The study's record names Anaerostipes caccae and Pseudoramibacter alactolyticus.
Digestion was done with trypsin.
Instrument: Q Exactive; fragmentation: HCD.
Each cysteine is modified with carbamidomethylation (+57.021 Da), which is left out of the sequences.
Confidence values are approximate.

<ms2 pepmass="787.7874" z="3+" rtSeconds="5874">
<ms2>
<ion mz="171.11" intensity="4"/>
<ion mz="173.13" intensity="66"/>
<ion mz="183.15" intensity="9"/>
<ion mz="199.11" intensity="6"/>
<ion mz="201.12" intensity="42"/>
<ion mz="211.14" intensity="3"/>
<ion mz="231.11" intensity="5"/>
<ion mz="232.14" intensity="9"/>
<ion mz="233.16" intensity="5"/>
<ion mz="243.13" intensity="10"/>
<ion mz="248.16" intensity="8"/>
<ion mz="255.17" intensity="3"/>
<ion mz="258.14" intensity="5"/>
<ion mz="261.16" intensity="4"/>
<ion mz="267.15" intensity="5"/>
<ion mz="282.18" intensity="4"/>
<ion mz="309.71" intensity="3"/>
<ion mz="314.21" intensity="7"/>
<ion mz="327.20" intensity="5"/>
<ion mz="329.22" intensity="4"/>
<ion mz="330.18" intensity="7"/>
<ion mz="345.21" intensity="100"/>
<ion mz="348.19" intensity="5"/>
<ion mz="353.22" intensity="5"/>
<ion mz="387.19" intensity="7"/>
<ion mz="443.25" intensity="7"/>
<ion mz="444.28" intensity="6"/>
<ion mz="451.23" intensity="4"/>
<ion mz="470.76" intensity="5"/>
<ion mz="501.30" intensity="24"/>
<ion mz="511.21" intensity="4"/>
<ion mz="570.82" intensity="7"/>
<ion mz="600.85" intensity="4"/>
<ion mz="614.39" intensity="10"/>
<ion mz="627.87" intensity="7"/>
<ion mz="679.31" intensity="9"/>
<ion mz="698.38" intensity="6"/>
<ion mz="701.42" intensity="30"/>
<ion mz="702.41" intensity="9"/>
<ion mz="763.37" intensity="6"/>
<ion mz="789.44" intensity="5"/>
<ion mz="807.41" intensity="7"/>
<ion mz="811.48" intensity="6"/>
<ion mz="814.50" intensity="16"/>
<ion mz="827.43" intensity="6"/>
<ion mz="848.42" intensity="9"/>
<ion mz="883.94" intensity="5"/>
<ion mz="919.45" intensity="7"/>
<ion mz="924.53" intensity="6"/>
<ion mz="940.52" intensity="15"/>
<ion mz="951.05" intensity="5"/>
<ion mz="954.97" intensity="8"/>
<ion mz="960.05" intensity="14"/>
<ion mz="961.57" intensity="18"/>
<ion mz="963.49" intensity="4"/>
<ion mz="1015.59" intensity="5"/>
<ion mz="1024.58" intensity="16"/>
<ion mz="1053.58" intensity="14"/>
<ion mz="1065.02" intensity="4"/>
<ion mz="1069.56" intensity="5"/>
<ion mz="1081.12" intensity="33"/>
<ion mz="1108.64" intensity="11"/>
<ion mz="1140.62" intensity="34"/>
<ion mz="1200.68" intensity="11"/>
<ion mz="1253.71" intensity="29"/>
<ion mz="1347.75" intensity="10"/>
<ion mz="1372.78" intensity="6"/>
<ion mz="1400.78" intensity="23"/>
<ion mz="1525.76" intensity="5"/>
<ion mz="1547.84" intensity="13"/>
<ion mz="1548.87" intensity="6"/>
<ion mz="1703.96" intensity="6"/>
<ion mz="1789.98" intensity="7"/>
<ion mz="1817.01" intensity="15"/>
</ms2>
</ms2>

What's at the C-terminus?
Lysine, K.

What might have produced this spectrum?
TVLEAIDRLELFFLSLGVPTK - high

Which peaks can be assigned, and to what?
{"internal LG": 171.11, "a2+": 173.13, "internal PT": 199.11, "b2+": 201.12, "internal LF-CO": 233.16, "internal LE": 243.13, "y2+": 248.16, "internal SLG": 258.14, "internal LF": 261.16, "b3+": 314.21, "y3-H2O+": 327.20, "internal FLS-H2O": 330.18, "y3+": 345.21, "internal FLS": 348.19, "b4+": 443.25, "y4+": 444.28, "y5+": 501.30, "b10++": 570.82, "y6+": 614.39, "y7+": 701.42, "y8+": 814.50, "y16++": 924.53, "y17-H2O++": 951.05, "y17++": 960.05, "y9+": 961.57, "y18++": 1024.58, "y19++": 1081.12, "y10+": 1108.64, "b10+": 1140.62, "b11+": 1253.71, "a12+": 1372.78, "b12+": 1400.78, "b13+": 1547.84}